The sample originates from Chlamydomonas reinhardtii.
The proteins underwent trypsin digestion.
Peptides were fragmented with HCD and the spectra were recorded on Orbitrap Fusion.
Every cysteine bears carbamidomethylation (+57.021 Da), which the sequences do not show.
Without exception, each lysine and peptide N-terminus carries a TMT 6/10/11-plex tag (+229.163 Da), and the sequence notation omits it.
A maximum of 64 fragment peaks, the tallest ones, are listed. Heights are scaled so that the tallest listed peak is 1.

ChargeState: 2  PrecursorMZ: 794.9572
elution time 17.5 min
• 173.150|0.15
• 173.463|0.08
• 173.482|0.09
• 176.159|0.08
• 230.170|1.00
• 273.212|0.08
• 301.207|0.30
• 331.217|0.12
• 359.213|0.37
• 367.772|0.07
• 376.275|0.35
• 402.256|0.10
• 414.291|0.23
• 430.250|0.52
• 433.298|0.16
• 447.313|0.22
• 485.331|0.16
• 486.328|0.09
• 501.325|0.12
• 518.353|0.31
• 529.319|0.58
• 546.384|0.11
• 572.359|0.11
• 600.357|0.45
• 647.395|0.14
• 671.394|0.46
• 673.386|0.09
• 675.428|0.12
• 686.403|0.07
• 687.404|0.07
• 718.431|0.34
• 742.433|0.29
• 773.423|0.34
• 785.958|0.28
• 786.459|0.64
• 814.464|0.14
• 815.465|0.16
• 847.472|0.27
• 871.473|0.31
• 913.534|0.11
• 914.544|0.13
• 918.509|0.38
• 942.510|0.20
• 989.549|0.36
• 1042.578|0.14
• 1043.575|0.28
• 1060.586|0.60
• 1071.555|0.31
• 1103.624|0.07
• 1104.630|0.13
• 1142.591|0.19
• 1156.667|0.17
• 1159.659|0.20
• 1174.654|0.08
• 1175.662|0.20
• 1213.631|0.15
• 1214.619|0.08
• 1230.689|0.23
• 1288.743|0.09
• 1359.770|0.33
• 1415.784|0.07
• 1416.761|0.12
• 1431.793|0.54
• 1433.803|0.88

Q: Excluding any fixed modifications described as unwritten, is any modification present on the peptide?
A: No, nothing to report.

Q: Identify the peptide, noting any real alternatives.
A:
#1 EAVAAAEAEAAK | 0.90

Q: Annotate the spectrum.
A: intact tag = 230.170, y9 = 1060.586, b3 = 529.319, b2 = 430.250, b5 = 671.394, b4 = 600.357, y7 = 918.509, b1 = 359.213, y8 = 989.549, y1 = 376.275, y5 = 718.431, b7 = 871.473, y3 = 518.353, b9 = 1071.555, b6 = 742.433, y6 = 847.472, y11 = 1230.689, y2 = 447.313, b8 = 942.510, y10 = 1159.659, b10 = 1142.591, b11 = 1213.631, y4 = 647.395, y9-H2O = 1042.578, a3 = 501.325, a1 = 331.217, a4 = 572.359, a2 = 402.256

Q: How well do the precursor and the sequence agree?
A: Theoretical m/z 794.9510; mass error +7.8 ppm.

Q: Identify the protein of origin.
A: GH16 domain-containing protein (CHLRE_12g509200v5, A0A2K3D2P5), residues 449 to 460.